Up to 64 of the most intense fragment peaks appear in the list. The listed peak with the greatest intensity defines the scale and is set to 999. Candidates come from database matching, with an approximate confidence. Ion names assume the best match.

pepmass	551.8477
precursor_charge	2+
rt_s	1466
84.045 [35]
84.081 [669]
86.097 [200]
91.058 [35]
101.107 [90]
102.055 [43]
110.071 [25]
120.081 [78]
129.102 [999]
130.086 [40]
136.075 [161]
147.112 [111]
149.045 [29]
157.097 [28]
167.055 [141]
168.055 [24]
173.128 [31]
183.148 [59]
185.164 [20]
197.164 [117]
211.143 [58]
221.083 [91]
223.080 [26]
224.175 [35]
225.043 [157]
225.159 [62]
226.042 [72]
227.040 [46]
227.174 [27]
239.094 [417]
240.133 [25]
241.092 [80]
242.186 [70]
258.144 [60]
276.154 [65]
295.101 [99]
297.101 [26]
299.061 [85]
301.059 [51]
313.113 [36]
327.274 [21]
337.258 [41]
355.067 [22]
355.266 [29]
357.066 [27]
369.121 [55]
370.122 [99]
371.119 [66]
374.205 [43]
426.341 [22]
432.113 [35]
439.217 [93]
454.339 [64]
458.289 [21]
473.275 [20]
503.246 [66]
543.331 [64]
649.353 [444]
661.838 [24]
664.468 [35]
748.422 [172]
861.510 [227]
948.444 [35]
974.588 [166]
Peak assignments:
84.045	Imm-E-H2O
84.081	Imm-K-NH3
86.097	Imm-L/I
101.107	a1
102.055	Imm-E
129.102	y1-H2O
130.086	y1-NH3
136.075	Imm-Y
147.112	y1
224.175	b2-H2O
225.159	b2-NH3
242.186	b2
258.144	y2-H2O
276.154	y2
327.274	a3
337.258	b3-H2O
355.266	b3
374.205	int. PIY
426.341	a4
439.217	y3
454.339	b4
473.275	int. VPIY
503.246	int. PIYE
543.331	prec-NH3++
649.353	y5
664.468	b6
748.422	y6
861.510	y7
974.588	y8
Best hit: KLIVPIYEK
Probability correct: 99%
PTMs: none
Calculated monoisotopic mass: 1101.6798 Da
Bonds covered: 7 of 8
Taxon: Homo sapiens
Stretches of unproven order: P5-I6

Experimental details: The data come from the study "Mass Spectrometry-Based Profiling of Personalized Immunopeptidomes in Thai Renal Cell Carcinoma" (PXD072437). The specimen is from Homo sapiens. The sample: material: kidney tumour tissue; clinical group: renal cell carcinoma; extract: HLA class I immunopeptides (W6/32 immunoprecipitation); fraction: 3. Protease digestion: not performed. Mass spectrometer used: Q Exactive HF.